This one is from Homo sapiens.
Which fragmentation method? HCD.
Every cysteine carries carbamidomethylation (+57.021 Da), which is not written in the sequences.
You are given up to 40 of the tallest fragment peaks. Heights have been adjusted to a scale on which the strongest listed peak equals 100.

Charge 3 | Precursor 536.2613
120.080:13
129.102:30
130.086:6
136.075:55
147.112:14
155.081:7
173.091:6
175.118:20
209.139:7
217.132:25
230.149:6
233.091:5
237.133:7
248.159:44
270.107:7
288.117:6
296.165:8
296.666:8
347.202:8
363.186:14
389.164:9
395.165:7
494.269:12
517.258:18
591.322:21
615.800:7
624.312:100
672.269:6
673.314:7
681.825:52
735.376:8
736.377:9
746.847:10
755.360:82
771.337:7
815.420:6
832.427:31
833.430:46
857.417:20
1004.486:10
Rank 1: PFDSRFPNQNQTR
How sure: high, 99%
Modified residues: none
Chemical formula: C69H103N23O22
Calculated mass: 1605.7648 Da
Precursor mass error: -1.7 ppm
Matched intensity: 45%
Bonds covered: 6 of 12
Stretches of unproven order: S4-R5, P7-T12
Peaks accounted for:
120.080:13 = imm. F
129.102:30 = unknown
130.086:6 = unknown
136.075:55 = unknown
147.112:14 = unknown
155.081:7 = unknown
173.091:6 = unknown
175.118:20 = y1
209.139:7 = unknown
217.132:25 = a2
230.149:6 = unknown
233.091:5 = unknown
237.133:7 = unknown
248.159:44 = unknown
270.107:7 = unknown
288.117:6 = unknown
296.165:8 = unknown
296.666:8 = unknown
347.202:8 = unknown
363.186:14 = unknown
389.164:9 = unknown
395.165:7 = unknown
494.269:12 = unknown
517.258:18 = unknown
591.322:21 = unknown
615.800:7 = y10-NH3^2
624.312:100 = y10^2
672.269:6 = unknown
673.314:7 = y11-NH3^2
681.825:52 = y11^2
735.376:8 = unknown
736.377:9 = unknown
746.847:10 = y12-NH3^2
755.360:82 = y12^2
771.337:7 = unknown
815.420:6 = unknown
832.427:31 = unknown
833.430:46 = unknown
857.417:20 = y7
1004.486:10 = y8
Probably co-isolated: YNEQHVPGSPFTAR [z=3] - 347.202 y3; 494.269 y4; 591.322 y5; 672.269 b5; 735.376 y7; 771.337 b6; 832.427 y8